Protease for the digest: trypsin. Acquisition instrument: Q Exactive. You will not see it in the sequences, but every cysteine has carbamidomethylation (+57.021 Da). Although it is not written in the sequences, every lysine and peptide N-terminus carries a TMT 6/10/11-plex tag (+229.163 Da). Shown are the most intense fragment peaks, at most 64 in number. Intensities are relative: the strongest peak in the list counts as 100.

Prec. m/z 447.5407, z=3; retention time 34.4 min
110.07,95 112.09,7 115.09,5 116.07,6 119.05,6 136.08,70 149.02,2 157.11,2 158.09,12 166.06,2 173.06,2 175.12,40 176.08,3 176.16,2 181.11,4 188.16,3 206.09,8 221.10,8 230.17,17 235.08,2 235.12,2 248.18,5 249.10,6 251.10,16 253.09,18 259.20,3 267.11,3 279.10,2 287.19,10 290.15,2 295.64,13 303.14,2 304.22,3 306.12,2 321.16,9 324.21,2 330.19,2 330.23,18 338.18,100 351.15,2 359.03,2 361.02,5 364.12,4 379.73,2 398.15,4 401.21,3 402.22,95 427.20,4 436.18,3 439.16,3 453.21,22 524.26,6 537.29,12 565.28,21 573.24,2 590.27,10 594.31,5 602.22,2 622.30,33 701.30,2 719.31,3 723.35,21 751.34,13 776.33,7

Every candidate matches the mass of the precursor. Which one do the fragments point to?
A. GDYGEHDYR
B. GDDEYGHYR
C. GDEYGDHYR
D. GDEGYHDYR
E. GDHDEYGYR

Option A. The b and y ions that match come to 12 for A, 4 for B, 7 for C, 8 for D and 4 for E.

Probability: 99%
Assigned peaks: 110.07: immonium H; 112.09: immonium R-NH3; 136.08: immonium Y; 157.11: y1-H2O; 158.09: y1-NH3; 175.12: y1; 230.17: tag ion; 249.10: int. EH-H2O; 251.10: int. DY-CO; 253.09: int. HD; 259.20: a1; 267.11: int. EH; 279.10: int. DY; 287.19: b1; 295.64: y4 2+; 321.16: y2-NH3; 338.18: y2; 351.15: y5-H2O 2+; 402.22: b2; 436.18: y3-NH3; 439.16: int. GEHD; 453.21: y3; 537.29: a3; 565.28: b3; 573.24: y4-NH3; 590.27: y4; 594.31: a4; 622.30: b4; 701.30: y5-H2O; 719.31: y5; 723.35: a5; 751.34: b5; 776.33: y6